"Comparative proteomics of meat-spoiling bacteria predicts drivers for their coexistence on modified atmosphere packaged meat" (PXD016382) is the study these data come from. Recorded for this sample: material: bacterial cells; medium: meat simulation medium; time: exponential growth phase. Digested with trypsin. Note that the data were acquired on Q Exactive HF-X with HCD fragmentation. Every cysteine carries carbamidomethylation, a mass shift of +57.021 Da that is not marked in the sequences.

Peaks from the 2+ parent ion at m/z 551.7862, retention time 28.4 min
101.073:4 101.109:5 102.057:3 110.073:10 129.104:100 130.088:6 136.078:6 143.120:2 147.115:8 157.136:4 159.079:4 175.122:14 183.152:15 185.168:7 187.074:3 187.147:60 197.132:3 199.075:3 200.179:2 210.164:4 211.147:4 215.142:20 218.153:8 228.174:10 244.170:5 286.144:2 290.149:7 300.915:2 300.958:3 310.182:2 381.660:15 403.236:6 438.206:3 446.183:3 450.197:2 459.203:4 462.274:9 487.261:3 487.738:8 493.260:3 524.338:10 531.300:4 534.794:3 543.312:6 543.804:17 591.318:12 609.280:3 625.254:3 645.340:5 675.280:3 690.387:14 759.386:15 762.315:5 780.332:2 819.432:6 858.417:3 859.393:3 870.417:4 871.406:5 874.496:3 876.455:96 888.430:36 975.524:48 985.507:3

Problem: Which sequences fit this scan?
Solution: TLENNQIDR
Conf.: 99%

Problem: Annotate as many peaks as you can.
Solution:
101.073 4 imm. Q
101.109 5 unknown
102.057 3 imm. E
110.073 10 unknown
129.104 100 unknown
130.088 6 unknown
136.078 6 unknown
143.120 2 unknown
147.115 8 unknown
157.136 4 unknown
159.079 4 unknown
175.122 14 y1
183.152 15 unknown
185.168 7 unknown
187.074 3 unknown
187.147 60 a2
197.132 3 b2-18
199.075 3 unknown
200.179 2 unknown
210.164 4 unknown
211.147 4 unknown
215.142 20 b2
218.153 8 unknown
228.174 10 unknown
244.170 5 unknown
286.144 2 unknown
290.149 7 y2
300.915 2 unknown
300.958 3 unknown
310.182 2 unknown
381.660 15 unknown
403.236 6 y3
438.206 3 unknown
446.183 3 unknown
450.197 2 unknown
459.203 4 unknown
462.274 9 unknown
487.261 3 unknown
487.738 8 unknown
493.260 3 unknown
524.338 10 unknown
531.300 4 y4
534.794 3 unknown
543.312 6 unknown
543.804 17 unknown
591.318 12 unknown
609.280 3 unknown
625.254 3 unknown
645.340 5 y5
675.280 3 unknown
690.387 14 unknown
759.386 15 y6
762.315 5 unknown
780.332 2 unknown
819.432 6 unknown
858.417 3 unknown
859.393 3 unknown
870.417 4 y7-18
871.406 5 y7-17
874.496 3 unknown
876.455 96 unknown
888.430 36 y7
975.524 48 unknown
985.507 3 unknown
Probably mixed in: KVGEVESISR, charge 2, m/z 552.31; its peaks: b2 228.174, y4 462.274, y5 591.318, y6 690.387, y7 819.432, y8 876.455, y9 975.524